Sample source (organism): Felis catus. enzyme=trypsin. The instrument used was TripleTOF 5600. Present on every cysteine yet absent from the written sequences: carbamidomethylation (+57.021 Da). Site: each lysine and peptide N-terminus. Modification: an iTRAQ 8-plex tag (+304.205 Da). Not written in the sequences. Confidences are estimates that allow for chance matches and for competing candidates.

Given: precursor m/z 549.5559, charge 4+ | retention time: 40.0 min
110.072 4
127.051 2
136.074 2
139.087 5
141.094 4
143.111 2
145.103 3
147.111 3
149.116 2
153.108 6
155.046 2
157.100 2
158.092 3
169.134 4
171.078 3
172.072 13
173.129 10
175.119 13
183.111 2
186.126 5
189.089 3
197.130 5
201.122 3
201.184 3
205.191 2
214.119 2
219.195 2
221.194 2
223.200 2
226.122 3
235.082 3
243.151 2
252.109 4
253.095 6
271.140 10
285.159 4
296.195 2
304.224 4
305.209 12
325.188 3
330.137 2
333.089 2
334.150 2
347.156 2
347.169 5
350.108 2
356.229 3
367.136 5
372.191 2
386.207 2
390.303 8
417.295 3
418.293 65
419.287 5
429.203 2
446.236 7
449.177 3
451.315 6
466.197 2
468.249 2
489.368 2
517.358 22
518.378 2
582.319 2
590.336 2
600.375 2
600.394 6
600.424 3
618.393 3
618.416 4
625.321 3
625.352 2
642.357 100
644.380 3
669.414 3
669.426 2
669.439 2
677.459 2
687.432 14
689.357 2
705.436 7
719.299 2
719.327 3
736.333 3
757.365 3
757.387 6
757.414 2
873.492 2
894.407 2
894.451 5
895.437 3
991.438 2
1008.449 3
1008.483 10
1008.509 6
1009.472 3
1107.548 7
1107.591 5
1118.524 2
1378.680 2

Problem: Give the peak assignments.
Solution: 175.12 (y1), 347.17 (y3), 446.24 (y4), 642.36 (y6), 757.39 (y7), 894.45 (y8), 1008.48 (y9), 1107.55 (y10), 689.36 (y13 2+), 418.29 (b1), 517.36 (b2), 618.42 (b3), 705.44 (b4), 158.09 (y1-NH3), 330.14 (y3-NH3), 429.20 (y4-NH3), 625.32 (y6-NH3), 600.39 (b3-H2O), 687.43 (b4-H2O), 390.30 (a1), 489.37 (a2), 169.13 (PV-CO internal), 172.07 (GN internal), 173.13 (VT-CO internal), 183.11 (VT-H2O internal), 186.13 (NV-CO internal), 197.13 (PV internal), 201.12 (VT internal), 214.12 (NV internal), 252.11 (NH internal), 253.10 (HD internal), 271.14 (GNV internal), 296.20 (PVV internal), 367.14 (NHD internal), 110.07 (imm(H))

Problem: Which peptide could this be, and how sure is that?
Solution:
- LVTSIGNVVNHDPVVGDR (0.99)

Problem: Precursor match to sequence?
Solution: The calculated m/z is 549.5576, so the error is -3.1 ppm.

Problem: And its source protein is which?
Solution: Alpha-1,4 glucan phosphorylase (PYGL, A0ABI7VWS2), residues 653 to 670.

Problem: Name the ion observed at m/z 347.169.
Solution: The ion observed at m/z 347.169 is y3. It represents the last 3 residues (GDR), charge 1+.

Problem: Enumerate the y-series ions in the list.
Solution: y1, y3, y4, y6, y7, y8, y9, y10 and y13.